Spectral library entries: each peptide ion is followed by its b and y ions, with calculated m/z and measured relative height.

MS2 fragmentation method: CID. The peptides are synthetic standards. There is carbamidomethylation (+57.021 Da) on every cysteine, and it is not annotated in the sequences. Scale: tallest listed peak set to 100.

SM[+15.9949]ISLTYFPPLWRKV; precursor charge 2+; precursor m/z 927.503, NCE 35
348.159: 1 (b3)
402.282: 1 (y3)
435.191: 1 (b4)
448.279: 1 (y7^2+)
548.275: 1 (b5)
588.362: 2 (y4)
603.345: 1 (y9^2+)
649.323: 1 (b6)
653.869: 1 (y10^2+)
701.446: 1 (y5)
710.411: 1 (y11^2+)
753.927: 2 (y12^2+)
798.498: 3 (y6)
804.916: 1 (b13^2+)
810.469: 8 (y13^2+)
812.386: 1 (b7)
868.963: 1 (b14^2+)
883.987: 1 (y14^2+)
895.551: 100 (y7)
959.454: 1 (b8)
1042.620: 10 (y8)
1056.507: 1 (b9)
1153.560: 1 (b10)
1205.683: 5 (y9)
1266.644: 1 (b11)
1306.731: 5 (y10)
1419.815: 1 (y11)
1452.723: 1 (b12)
1506.847: 1 (y12)
1608.824: 1 (b13)
1619.931: 1 (y13)

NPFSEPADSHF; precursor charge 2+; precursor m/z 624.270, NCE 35
212.103: 5 (b2)
288.624: 1 (y5^2+)
303.145: 2 (y2)
337.151: 1 (y6^2+)
359.171: 16 (b3)
390.177: 16 (y3)
401.672: 3 (y7^2+)
445.188: 1 (y8^2+)
446.203: 7 (b4)
505.204: 4 (y4)
518.722: 27 (y9^2+)
541.731: 19 (b10^2+)
567.249: 58 (y10^2+)
575.246: 18 (b5)
576.241: 6 (y5)
672.299: 1 (b6)
673.294: 100 (y6)
743.336: 2 (b7)
802.337: 18 (y7)
858.363: 10 (b8)
889.369: 45 (y8)
945.395: 2 (b9)
1036.437: 13 (y9)
1082.454: 1 (b10)
1133.490: 1 (y10)

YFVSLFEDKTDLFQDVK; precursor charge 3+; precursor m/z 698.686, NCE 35
245.137: 1 (y4^2+)
246.181: 3 (y2)
311.139: 17 (b2)
318.671: 1 (y5^2+)
361.208: 1 (y3)
375.213: 1 (y6^2+)
410.207: 5 (b3)
432.727: 1 (y7^2+)
483.251: 1 (y8^2+)
489.267: 2 (y4)
497.239: 1 (b4)
547.298: 1 (y9^2+)
565.282: 1 (b9^2+)
604.812: 2 (y10^2+)
610.324: 4 (b5)
615.806: 1 (b10^2+)
636.335: 10 (y5)
669.333: 5 (y11^2+)
673.319: 6 (b11^2+)
729.861: 3 (b12^2+)
742.867: 24 (y12^2+)
749.419: 4 (y6)
757.392: 1 (b6)
799.409: 8 (y13^2+)
803.395: 1 (b13^2+)
842.925: 42 (y14^2+)
864.446: 3 (y7)
867.425: 1 (b14^2+)
886.435: 1 (b7)
892.459: 100 (y15^2+)
924.938: 5 (b15^2+)
965.993: 5 (y16^2+)
974.472: 2 (b16^2+)
1001.461: 1 (b8)
1093.589: 1 (y9)
1129.556: 1 (b9)
1208.616: 1 (y10)
1230.604: 1 (b10)
1337.658: 1 (y11)
1345.631: 1 (b11)
1458.715: 1 (b12)
1605.784: 1 (b13)

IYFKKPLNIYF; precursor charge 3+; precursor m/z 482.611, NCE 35
166.086: 31 (y1)
277.155: 24 (b2)
329.150: 6 (y2)
340.710: 1 (b5^2+)
389.237: 1 (b6^2+)
424.223: 5 (b3)
442.234: 1 (y3)
445.779: 1 (b7^2+)
502.800: 9 (b8^2+)
511.805: 1 (y8^2+)
552.318: 1 (b4)
556.277: 1 (y4)
559.342: 15 (b9^2+)
585.340: 58 (y9^2+)
640.874: 100 (b10^2+)
666.871: 25 (y10^2+)
669.361: 1 (y5)
680.413: 1 (b5)
766.413: 1 (y6)
890.550: 1 (b7)
894.508: 1 (y7)
1004.593: 26 (b8)
1117.677: 1 (b9)
1169.672: 1 (y9)

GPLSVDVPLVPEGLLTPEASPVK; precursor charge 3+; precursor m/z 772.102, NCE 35
246.181: 1 (y2)
251.155: 1 (y5^2+)
268.166: 3 (b3)
315.676: 1 (y6^2+)
343.234: 7 (y3)
355.198: 9 (b4)
364.203: 11 (y7^2+)
414.727: 2 (y8^2+)
430.266: 2 (y4)
454.266: 12 (b5)
471.269: 1 (y9^2+)
501.303: 2 (y5)
556.322: 2 (y11^2+)
569.293: 6 (b6)
620.843: 1 (y12^2+)
668.361: 45 (b7)
669.369: 93 (y13^2+)
718.903: 8 (y14^2+)
727.398: 64 (y7)
775.445: 1 (y15^2+)
823.972: 45 (y16^2+)
828.446: 42 (y8)
878.498: 11 (b9)
941.530: 19 (y9)
977.567: 100 (b10)
1024.070: 20 (y20^2+)
1054.614: 2 (y10)
1074.619: 1 (b11)
1111.636: 2 (y11)
1129.138: 1 (y22^2+)
1203.662: 4 (b12)
1240.678: 1 (y12)
1260.683: 13 (b13)
1337.731: 10 (y13)
1373.767: 13 (b14)
1486.852: 3 (b15)
1587.899: 4 (b16)

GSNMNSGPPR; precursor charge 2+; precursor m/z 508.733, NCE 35
175.119: 13 (y1)
259.104: 16 (b3)
272.172: 29 (y2)
314.164: 20 (y6^2+)
369.224: 100 (y3)
379.684: 4 (y7^2+)
390.144: 14 (b4)
426.246: 80 (y4)
436.706: 50 (y8^2+)
480.222: 18 (y9^2+)
513.278: 21 (y5)
591.219: 19 (b6)
627.321: 60 (y6)
648.241: 18 (b7)
745.293: 11 (b8)
758.361: 18 (y7)
842.346: 12 (b9)
872.404: 1 (y8)

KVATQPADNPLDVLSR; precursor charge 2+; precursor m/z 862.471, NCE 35
262.151: 1 (y2)
299.208: 1 (b3)
375.235: 3 (y3)
400.255: 2 (b4)
406.219: 1 (b8^2+)
457.259: 1 (y8^2+)
463.241: 1 (b9^2+)
474.303: 18 (y4)
528.314: 8 (b5)
550.291: 1 (y10^2+)
568.309: 1 (b11^2+)
589.330: 3 (y5)
598.817: 5 (y11^2+)
625.367: 1 (b6)
662.846: 1 (y12^2+)
675.357: 1 (b13^2+)
696.404: 1 (b7)
702.414: 1 (y6)
713.370: 1 (y13^2+)
731.899: 1 (b14^2+)
748.889: 1 (y14^2+)
775.415: 1 (b15^2+)
798.423: 5 (y15^2+)
799.467: 13 (y7)
811.431: 23 (b8)
913.510: 38 (y8)
925.474: 4 (b9)
1022.527: 1 (b10)
1028.537: 7 (y9)
1099.574: 4 (y10)
1135.611: 1 (b11)
1196.627: 100 (y11)
1250.638: 12 (b12)
1324.686: 4 (y12)
1349.706: 2 (b13)
1425.733: 7 (y13)
1462.790: 1 (b14)
1496.770: 7 (y14)
1549.822: 1 (b15)
1595.839: 1 (y15)

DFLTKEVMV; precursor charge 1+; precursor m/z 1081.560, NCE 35
348.195: 1 (y3)
376.187: 3 (b3)
477.234: 14 (b4)
477.238: 14 (y4)
605.329: 12 (b5)
605.333: 12 (y5)
706.380: 8 (y6)
734.372: 37 (b6)
819.464: 4 (y7)
833.440: 100 (b7)
964.481: 95 (b8)
966.533: 17 (y8)

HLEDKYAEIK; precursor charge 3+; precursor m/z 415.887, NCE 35
147.113: 13 (y1)
190.600: 1 (b3^2+)
195.123: 1 (y3^2+)
251.150: 24 (b2)
260.197: 100 (y2)
312.161: 35 (b5^2+)
312.174: 35 (y5^2+)
376.221: 25 (y6^2+)
380.193: 42 (b3)
389.239: 9 (y3)
393.693: 21 (b6^2+)
429.211: 7 (b7^2+)
433.735: 51 (y7^2+)
460.277: 39 (y4)
493.733: 94 (b8^2+)
495.220: 41 (b4)
498.256: 4 (y8^2+)
550.275: 19 (b9^2+)
554.798: 21 (y9^2+)
623.315: 68 (b5)
623.340: 68 (y5)
751.435: 1 (y6)
786.378: 2 (b6)
857.415: 1 (b7)
866.462: 1 (y7)
986.458: 1 (b8)

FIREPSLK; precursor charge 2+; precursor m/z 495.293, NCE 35
147.113: 9 (y1)
260.197: 10 (y2)
261.160: 4 (b2)
287.166: 1 (y5^2+)
322.182: 1 (b5^2+)
347.229: 3 (y3)
365.216: 6 (y6^2+)
365.698: 6 (b6^2+)
417.261: 10 (b3)
421.758: 8 (y7^2+)
422.240: 8 (b7^2+)
444.282: 83 (y4)
546.303: 97 (b4)
573.324: 3 (y5)
643.356: 3 (b5)
729.425: 26 (y6)
730.388: 33 (b6)
842.509: 11 (y7)
843.472: 100 (b7)